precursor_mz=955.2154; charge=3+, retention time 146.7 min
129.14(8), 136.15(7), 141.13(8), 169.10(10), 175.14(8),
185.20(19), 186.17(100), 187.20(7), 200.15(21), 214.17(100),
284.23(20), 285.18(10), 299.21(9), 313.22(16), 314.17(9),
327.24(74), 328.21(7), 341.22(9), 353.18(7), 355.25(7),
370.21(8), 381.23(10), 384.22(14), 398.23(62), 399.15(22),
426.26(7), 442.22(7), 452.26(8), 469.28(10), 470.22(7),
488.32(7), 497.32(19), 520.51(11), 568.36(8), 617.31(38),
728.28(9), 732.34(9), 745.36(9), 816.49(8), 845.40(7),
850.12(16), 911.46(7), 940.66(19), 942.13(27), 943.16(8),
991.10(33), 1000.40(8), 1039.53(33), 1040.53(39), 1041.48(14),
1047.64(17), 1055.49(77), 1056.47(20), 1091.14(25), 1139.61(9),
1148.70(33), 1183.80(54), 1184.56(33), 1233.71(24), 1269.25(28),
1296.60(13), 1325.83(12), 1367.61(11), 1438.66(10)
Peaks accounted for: {"175.14": "y1+ +R", "617.31": "y6+", "732.34": "y7+ +D", "845.40": "y8+ +I", "1055.49": "y10+ +PL", "1183.80": "y11+ +K", "940.66": "y18++", "991.10": "y19++ +T", "1047.64": "y20++ +L", "1091.14": "y21++ +S", "1148.70": "y22++ +D", "1233.71": "y24++ +VA", "1269.25": "y25++ +A", "1325.83": "y26++ +I", "214.17": "b2+ +NV", "327.24": "b3+ +I", "398.23": "b4+ +A", "497.32": "b5+ +V", "568.36": "b6+ +A", "442.22": "b9++ +DSL", "1139.61": "y22-H2O++", "381.23": "b4-NH3+", "186.17": "a2+", "299.21": "a3+", "370.21": "a4+", "469.28": "a5+", "399.15": "b4+ 13C", "1056.47": "y10+ 13C"}
ID: NVIAVADSLTSQLLAALKPLIDQGGLSR (99%)
Chemical formula: C126H219N35O40
Calculated mass: 2862.6179 Da
Precursor mass error: +2.3 ppm
Backbone bonds with an ion: 15 of 27
Measured neutral mass: 2862.624 Da
Order not fixed by the main ion series: N1-V2, S11-L17, P19-L20, Q23-S27

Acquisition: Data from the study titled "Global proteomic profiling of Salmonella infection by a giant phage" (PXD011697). Sample organism: Salmonella phage SPN3US. Conditions of this sample: material: cells; medium: M9CA medium with glucose. Cleaved with trypsin. Tandem mass spectra were obtained on Orbitrap Fusion Lumos. Fragments were measured at unit resolution, so match them within 0.5 m/z.